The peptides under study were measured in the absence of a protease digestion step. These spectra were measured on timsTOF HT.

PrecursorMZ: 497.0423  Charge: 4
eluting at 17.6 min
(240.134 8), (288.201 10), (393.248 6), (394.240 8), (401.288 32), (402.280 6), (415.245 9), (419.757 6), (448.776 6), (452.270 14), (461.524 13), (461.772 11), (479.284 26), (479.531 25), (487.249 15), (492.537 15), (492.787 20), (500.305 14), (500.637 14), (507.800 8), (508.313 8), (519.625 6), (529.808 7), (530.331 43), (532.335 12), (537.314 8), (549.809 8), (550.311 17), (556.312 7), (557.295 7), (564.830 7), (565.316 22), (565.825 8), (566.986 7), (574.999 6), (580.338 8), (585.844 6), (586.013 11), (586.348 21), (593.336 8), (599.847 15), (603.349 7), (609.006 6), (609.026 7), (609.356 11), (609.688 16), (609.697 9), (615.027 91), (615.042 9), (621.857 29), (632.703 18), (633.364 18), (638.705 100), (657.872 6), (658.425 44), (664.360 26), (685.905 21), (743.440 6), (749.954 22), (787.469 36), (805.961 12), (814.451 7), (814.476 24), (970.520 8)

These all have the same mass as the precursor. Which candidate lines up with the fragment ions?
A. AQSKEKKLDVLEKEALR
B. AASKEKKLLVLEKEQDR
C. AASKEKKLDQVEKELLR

Option C: AASKEKKLDQVEKELLR.

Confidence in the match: 99%
Ion assignments: y16^3+ (638.705); y15^3+ (615.027); y5 (658.425); y4 (530.331); y6 (787.469); y3 (401.288); y10^2+ (621.857); b12^2+ (664.360); y16^4+ (479.284); y16^4+ isotope (479.531); y13^2+ (814.476); y9^2+ (565.316); y12^2+ (749.954); y14^3+ isotope (586.348); y11^2+ (685.905); p-17^4+ (492.787); b10^2+ (550.311); p-18^4+ (492.537); b11^2+ (599.847); b5 (487.249); y12^3+ isotope (500.637); y12^3+ (500.305); y15^4+ (461.524); y13-17^2+ (805.961); y15^4+ isotope (461.772); y14^3+ (586.013); y2 (288.201); y8^2+ (507.800); y6^2+ (394.240); y9-18^2+ (556.312); b8-18^2+ (419.757); b7 (743.440)